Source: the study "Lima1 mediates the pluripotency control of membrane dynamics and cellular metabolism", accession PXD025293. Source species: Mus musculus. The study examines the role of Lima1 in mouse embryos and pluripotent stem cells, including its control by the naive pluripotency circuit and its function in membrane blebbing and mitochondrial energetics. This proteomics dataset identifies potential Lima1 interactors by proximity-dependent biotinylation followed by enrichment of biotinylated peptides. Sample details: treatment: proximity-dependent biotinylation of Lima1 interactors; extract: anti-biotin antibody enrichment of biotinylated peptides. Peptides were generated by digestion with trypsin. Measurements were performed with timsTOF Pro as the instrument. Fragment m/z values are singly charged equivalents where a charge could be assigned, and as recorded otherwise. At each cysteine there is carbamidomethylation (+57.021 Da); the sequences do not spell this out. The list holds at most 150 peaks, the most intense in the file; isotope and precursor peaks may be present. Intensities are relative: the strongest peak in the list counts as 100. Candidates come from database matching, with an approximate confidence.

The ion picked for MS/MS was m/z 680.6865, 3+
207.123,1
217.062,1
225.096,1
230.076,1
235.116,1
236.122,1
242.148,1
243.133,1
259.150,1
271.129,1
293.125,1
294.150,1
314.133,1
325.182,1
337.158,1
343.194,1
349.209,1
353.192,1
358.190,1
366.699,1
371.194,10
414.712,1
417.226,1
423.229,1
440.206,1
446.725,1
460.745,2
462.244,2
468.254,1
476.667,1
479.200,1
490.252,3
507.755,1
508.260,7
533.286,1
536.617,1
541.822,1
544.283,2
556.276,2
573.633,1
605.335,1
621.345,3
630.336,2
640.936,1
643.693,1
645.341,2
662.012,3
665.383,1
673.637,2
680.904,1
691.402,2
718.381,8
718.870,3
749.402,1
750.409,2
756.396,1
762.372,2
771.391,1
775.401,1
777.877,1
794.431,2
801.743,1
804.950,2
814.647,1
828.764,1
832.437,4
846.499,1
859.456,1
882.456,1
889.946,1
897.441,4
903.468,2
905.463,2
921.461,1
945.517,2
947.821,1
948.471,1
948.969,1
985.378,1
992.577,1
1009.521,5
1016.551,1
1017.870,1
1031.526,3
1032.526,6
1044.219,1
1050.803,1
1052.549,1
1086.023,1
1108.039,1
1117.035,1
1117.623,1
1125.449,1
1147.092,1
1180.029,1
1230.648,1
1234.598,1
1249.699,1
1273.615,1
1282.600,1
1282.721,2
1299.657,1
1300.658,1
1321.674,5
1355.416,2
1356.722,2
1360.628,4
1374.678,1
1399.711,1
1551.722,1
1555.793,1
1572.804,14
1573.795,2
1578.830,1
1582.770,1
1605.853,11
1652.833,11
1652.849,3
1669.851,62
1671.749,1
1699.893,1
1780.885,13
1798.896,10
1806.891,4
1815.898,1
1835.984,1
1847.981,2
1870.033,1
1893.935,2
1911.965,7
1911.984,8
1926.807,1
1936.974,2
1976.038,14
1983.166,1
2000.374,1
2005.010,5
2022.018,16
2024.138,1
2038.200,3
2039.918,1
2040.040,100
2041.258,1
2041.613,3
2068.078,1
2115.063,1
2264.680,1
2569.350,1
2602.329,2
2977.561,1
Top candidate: GALEPHINAQIM[Oxidation]QLHHSK (99%)
Mods: oxidation on M12
Elemental formula: C88H142N28O26S
Bonds covered: 14 of 17
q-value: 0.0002
Species: Mus musculus
Precursor neutral mass: 2039.038 Da
Termini: one end was not made by the enzyme
Peak annotations: 508.260 y4, 621.345 y5 +L, 749.402 y6 +Q, 1009.521 y8 +IM[Oxidation], 1572.804 y13, 1798.896 y15 +EP, 1911.984 y16 +L, 242.148 b3 +GAL, 371.194 b4 +E, 718.381 b7 +PHI, 832.437 b8 +N, 903.468 b9 +A, 1031.526 b10 +Q, 1669.851 b15, 1806.891 b16 +H, 1893.935 b17 +S, 353.192 y3-H2O, 490.252 y4-H2O, 440.206 y7-NH3(2+), 1555.793 y13-NH3, 1605.853 y14-CH4SO, 1780.885 y15-H2O, 1847.981 y16-CH4SO, 294.150 b6-H2O(2+), 507.755 b10-NH3(2+), 1273.615 b12-H2O, 1652.833 b15-NH3, 343.194 a4, 2040.040 parent, 462.244 internal PHIN, 1573.795 y13 isotope